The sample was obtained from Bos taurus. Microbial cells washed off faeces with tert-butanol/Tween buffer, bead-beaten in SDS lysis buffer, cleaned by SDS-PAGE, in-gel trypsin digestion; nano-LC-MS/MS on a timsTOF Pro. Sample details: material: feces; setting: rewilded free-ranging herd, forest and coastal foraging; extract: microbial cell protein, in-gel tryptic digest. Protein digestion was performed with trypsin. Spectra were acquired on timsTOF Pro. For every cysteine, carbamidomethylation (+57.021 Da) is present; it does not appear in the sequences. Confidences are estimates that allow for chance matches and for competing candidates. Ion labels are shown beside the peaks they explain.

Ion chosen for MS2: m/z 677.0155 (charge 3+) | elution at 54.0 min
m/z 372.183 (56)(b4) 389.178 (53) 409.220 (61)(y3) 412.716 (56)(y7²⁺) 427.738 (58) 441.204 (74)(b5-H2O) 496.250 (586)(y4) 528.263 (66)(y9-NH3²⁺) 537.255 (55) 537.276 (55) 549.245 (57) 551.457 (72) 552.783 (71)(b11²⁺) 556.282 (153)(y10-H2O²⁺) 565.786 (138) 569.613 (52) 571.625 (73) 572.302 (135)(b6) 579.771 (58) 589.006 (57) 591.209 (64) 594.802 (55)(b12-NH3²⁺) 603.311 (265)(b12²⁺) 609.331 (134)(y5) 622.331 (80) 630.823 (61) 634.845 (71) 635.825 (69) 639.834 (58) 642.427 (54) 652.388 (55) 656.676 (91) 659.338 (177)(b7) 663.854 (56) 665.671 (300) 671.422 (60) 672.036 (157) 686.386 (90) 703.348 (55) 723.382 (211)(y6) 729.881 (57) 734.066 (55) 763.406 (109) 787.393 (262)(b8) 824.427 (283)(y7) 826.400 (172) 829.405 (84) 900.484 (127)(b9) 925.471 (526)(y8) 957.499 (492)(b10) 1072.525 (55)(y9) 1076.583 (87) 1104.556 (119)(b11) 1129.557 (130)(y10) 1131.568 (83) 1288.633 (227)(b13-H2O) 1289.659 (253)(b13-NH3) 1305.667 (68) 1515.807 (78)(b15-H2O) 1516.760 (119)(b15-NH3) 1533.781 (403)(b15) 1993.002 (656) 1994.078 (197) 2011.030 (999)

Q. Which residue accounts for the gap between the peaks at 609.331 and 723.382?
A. That is a gap of 114.051, so it matches asparagine (N) (residue mass 114.043).

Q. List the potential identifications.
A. DKGASISQLGFTTNLSAYR (99%)

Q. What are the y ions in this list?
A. y3, y4, y5, y6, y7, y8, y9 and y10.

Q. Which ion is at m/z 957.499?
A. m/z 957.499 = b10; the first 10 residues (DKGASISQLG), charge 1+.

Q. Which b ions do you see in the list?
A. b4, b6, b7, b8, b9, b10, b11, b12 and b15.